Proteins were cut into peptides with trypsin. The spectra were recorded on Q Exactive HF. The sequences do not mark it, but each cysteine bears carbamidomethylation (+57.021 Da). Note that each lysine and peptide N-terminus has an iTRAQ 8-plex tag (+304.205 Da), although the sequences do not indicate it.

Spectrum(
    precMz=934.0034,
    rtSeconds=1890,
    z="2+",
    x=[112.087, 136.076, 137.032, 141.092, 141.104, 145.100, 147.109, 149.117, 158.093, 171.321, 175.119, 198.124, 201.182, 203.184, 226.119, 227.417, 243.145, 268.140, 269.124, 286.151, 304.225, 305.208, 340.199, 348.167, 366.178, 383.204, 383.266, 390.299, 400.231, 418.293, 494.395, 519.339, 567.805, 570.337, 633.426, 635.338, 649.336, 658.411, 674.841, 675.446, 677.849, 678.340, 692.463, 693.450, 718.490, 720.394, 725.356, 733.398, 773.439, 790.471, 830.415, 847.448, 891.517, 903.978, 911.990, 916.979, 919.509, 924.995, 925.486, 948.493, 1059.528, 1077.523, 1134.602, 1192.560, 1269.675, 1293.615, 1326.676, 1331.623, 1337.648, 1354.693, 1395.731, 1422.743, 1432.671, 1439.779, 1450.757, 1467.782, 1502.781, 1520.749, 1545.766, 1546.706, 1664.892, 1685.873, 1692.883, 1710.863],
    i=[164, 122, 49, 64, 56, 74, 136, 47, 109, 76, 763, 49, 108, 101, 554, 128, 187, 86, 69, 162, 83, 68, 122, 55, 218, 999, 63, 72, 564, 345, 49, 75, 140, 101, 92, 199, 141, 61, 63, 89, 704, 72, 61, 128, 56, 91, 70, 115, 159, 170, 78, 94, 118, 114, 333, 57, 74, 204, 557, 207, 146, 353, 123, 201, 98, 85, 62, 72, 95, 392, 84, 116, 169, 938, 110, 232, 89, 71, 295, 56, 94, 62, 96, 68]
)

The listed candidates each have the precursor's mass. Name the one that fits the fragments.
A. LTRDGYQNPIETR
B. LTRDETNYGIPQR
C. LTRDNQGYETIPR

Choice B, LTRDETNYGIPQR. Matches (b and y ions) = 10 for A, 22 for B and 10 for C.

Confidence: 0.99
Fragment ions: 175.119 -> y1, 400.231 -> y3, 570.337 -> y5, 733.398 -> y6, 847.448 -> y7, 948.493 -> y8, 1077.523 -> y9, 1192.560 -> y10, 674.841 -> y11^2, 725.356 -> y12^2, 418.293 -> b1, 519.339 -> b2, 675.446 -> b3, 790.471 -> b4, 919.509 -> b5, 1134.602 -> b7, 567.805 -> b7^2, 649.336 -> b8^2, 1354.693 -> b9, 677.849 -> b9^2, 1467.782 -> b10, 1692.883 -> b12, 158.093 -> y1-17, 286.151 -> y2-17, 383.204 -> y3-17, 830.415 -> y7-17, 1059.528 -> y9-18, 1331.623 -> y11-17, 1432.671 -> y12-17, 658.411 -> b3-17, 773.439 -> b4-17, 1337.648 -> b9-17, 1450.757 -> b10-17, 390.299 -> a1, 891.517 -> a5, 1439.779 -> a10, 1664.892 -> a12, 924.995 -> prec-18^2, 925.486 -> prec-17^2, 198.124 -> PQ-28 internal, 226.119 -> PQ internal, 112.087 -> Imm-R-17, 136.076 -> Imm-Y